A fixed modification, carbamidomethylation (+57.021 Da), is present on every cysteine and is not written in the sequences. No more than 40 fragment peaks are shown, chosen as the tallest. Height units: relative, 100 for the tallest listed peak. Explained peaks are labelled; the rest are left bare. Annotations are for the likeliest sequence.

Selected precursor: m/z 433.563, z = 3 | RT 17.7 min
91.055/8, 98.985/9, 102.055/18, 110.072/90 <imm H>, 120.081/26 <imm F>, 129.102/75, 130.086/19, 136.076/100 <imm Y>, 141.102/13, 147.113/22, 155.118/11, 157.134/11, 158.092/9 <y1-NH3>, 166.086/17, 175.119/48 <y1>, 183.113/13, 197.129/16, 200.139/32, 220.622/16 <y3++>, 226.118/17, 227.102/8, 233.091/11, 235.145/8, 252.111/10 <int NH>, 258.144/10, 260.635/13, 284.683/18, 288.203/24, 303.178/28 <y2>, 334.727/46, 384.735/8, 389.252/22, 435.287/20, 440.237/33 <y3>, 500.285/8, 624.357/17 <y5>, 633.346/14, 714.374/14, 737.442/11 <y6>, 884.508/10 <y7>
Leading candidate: YNHFLAIHQR
Estimated confidence: near certain
Formula: C60H87N19O14
Monoisotopic mass: 1297.6680 Da
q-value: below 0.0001
Source protein: Zinc finger and BTB domain-containing protein 24 (ZBTB24, O43167)
Residues: 305-314
Species: Homo sapiens
Neutral mass: 1297.667 Da

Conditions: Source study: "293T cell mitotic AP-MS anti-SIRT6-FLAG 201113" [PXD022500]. Organism: Homo sapiens. Peptides were produced with trypsin as the protease. The fragmentation method was HCD, and the measurements were made on Q Exactive HF.